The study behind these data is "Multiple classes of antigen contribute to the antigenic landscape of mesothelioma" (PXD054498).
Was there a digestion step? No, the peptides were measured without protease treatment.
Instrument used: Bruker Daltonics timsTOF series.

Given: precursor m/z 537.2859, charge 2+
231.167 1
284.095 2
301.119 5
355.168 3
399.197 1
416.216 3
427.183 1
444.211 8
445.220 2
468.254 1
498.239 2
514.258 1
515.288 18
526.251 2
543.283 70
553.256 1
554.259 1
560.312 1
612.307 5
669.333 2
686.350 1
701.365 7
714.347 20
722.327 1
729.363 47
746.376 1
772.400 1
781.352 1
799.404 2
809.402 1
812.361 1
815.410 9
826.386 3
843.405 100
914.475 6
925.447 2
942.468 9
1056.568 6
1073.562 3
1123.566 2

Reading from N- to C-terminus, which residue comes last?
Leucine or isoleucine (L/I).

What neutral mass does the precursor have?
Mass (neutral) 1072.557 Da, computed as (m/z − 1.00728) × 2.

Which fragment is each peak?
231.17 y2, 355.17 b3-H2O, 416.22 a4, 427.18 b4-NH3, 444.21 b4, 445.22 b4 iso1, 514.26 y4-NH3, 515.29 a5, 526.25 b5-NH3, 543.28 b5, 701.37 a6, 729.36 b6, 815.41 a7, 826.39 b7-NH3, 843.41 b7, 914.48 a8, 925.45 b8-NH3, 942.47 b8, 1073.56 precursor

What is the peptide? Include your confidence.
RESAVWNVL
Confidence: confident, 99%

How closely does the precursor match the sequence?
m/z (calc) = 537.2905; error = -8.7 ppm.

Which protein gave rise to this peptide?
Necdin (NDN, Q99608), residues 206 to 214.

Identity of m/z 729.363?
The peak at m/z 729.363 is the ion b6, which here means the first 6 residues (RESAVW), charge 1+.